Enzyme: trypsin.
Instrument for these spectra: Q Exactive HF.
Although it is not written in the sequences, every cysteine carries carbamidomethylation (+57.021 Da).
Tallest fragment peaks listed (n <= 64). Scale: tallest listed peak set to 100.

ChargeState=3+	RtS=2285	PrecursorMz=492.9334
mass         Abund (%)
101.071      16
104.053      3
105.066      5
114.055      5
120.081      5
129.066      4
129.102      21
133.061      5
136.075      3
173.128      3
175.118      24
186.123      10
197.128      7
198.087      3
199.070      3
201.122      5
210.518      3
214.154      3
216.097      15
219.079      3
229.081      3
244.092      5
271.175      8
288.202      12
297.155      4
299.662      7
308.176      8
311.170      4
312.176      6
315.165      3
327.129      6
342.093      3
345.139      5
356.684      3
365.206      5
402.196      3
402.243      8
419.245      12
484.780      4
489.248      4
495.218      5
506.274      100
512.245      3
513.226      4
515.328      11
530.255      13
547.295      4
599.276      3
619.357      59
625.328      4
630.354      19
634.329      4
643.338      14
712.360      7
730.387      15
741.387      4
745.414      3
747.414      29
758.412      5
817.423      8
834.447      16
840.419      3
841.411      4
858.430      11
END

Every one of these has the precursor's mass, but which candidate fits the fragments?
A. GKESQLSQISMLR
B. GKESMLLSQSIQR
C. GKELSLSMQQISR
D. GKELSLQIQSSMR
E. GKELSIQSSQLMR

A - GKESQLSQISMLR. b and y ions with a match: 13 for A, 4 for B, 3 for C, 3 for D and 6 for E.

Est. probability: 99%
Explained peaks: y4 (506.274), y5 (619.357), y6 (747.414), y1 (175.118), Q immonium (101.071), y7 (834.447), internal SQ (216.097), b6 (643.338), b5 (530.255), y2 (288.202), y3 (419.245), b8 (858.430), b2 (186.123), y7-NH3 (817.423), y2-NH3 (271.175), b7-H2O (712.360), internal ESQ-H2O (327.129), y6-H2O++ (365.206), internal ESQ (345.139), internal LS (201.122), b5-NH3 (513.226), b3-H2O (297.155), b6-H2O (625.328), y4-NH3 (489.248), internal SQ-H2O (198.087), internal LS-CO (173.128), b3 (315.165), internal SM (219.079), b8-H2O (840.419), b4 (402.196), b7-H2O++ (356.684), b5-H2O (512.245), M immonium (104.053)